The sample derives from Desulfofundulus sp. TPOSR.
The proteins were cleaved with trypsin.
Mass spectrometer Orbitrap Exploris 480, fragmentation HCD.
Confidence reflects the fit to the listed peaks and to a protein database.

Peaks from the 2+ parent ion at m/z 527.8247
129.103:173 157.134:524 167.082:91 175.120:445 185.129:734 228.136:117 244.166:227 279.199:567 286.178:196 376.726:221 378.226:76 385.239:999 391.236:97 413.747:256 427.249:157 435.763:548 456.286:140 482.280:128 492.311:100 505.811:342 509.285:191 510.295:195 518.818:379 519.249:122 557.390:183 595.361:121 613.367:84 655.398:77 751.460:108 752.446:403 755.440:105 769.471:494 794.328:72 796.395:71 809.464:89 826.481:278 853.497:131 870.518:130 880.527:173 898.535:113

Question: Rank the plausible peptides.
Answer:
#1 ALTPDLLRR (99%)

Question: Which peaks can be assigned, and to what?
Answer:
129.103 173 none
157.134 524 a2
167.082 91 none
175.120 445 y1
185.129 734 b2
228.136 117 none
244.166 227 none
279.199 567 y4²⁺
286.178 196 b3
376.726 221 y6-NH3²⁺
378.226 76 none
385.239 999 y6²⁺
391.236 97 none
413.747 256 none
427.249 157 y7-NH3²⁺
435.763 548 y7²⁺
456.286 140 none
482.280 128 none
492.311 100 none
505.811 342 none
509.285 191 none
510.295 195 none
518.818 379 precursor-H2O²⁺
519.249 122 none
557.390 183 y4
595.361 121 int(PDLLR)
613.367 84 none
655.398 77 none
751.460 108 y6-H2O
752.446 403 y6-NH3
755.440 105 none
769.471 494 y6
794.328 72 none
796.395 71 none
809.464 89 none
826.481 278 none
853.497 131 y7-NH3
870.518 130 y7
880.527 173 b8
898.535 113 none

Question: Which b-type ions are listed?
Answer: b2, b3 and b8.

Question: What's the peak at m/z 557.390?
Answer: m/z: 557.390 | Ion: y4 | Description: the last 4 residues (LLRR), charge 1+

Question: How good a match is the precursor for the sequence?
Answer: The deviation from the calculated m/z of 527.8220 is +5.1 ppm.